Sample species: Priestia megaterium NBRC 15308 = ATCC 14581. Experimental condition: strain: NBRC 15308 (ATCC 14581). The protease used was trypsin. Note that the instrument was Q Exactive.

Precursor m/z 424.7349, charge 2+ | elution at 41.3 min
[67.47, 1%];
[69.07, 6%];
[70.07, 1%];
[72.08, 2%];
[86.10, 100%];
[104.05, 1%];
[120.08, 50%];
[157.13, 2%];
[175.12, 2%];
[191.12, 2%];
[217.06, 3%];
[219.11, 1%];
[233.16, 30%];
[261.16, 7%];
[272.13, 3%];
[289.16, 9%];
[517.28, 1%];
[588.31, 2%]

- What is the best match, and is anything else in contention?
  IFALDNR (98%)

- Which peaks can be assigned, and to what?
  86.10 is Imm-L/I; 120.08 is Imm-F; 175.12 is y1; 191.12 is FA-CO internal; 219.11 is FA internal; 233.16 is a2; 261.16 is b2; 272.13 is y2-NH3; 289.16 is y2; 517.28 is y4; 588.31 is y5

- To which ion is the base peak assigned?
  m/z 86.10 is labelled Imm-L/I, which refers to the immonium ion of leucine or isoleucine.

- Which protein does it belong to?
  OB-fold nucleic acid binding domain protein (BG04_2868, A0A0B6AMP1), residues 299 to 305.

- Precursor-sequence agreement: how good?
  The error is +0.1 ppm, given a calculated m/z of 424.7349.